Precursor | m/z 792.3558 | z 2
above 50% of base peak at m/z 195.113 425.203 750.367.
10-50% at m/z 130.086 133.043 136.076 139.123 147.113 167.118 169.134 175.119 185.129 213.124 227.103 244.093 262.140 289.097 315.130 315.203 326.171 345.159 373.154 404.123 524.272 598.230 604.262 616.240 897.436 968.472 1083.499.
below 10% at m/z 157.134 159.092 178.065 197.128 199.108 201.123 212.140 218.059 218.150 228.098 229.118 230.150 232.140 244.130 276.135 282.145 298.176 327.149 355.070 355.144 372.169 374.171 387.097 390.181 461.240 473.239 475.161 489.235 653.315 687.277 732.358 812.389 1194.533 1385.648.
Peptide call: (+42.01)-LGC(+57.02)QDAFPEVYDK
Certainty: 0.99
PTMs: acetylation on the N-terminus and carbamidomethylation on C3 | Molecular formula: C70H102N16O24S | Mass error: -0.2 ppm | Explained intensity: 79% | Bonds covered: 11 of 12 | Species: Homo sapiens | Neutral mass: 1582.697 Da | Order not shown by the fragments: L1-G2
Peak assignments:
147.113  y1
262.140  y2
425.203  y3
524.272  y4
653.315  y5
750.367  y6
897.436  y7
968.472  y8
1083.499  y9
213.124  b2
373.154  b3
616.240  b5
687.277  b6
130.086  y1-NH3
244.130  y2-H2O
732.358  y6-H2O
1194.533  y10-NH3
195.113  b2-H2O
355.144  b3-H2O
598.230  b5-H2O
185.129  a2
345.159  a3
199.108  PE-CO internal
201.123  EV-CO internal
218.059  GC(+57.02) internal
227.103  PE internal
229.118  EV internal
244.093  QD internal
289.097  C(+57.02)Q internal
315.130  QDA internal
326.171  PEV internal
374.171  FPE internal
404.123  C(+57.02)QD internal
473.239  FPEV internal
475.161  C(+57.02)QDA internal
489.235  PEVY internal
604.262  PEVYD internal
133.043  immonium C(cam)
136.076  immonium Y

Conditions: Origin (species): Homo sapiens. The sample: clinical group: histologically normal; time: fetal; material: ovary; extract: SDS-PAGE gel protein fractionation; method: gel fractionation, LTQ Orbitrap Velos; fraction: 14. enzyme=trypsin. The spectra were recorded with HCD fragmentation.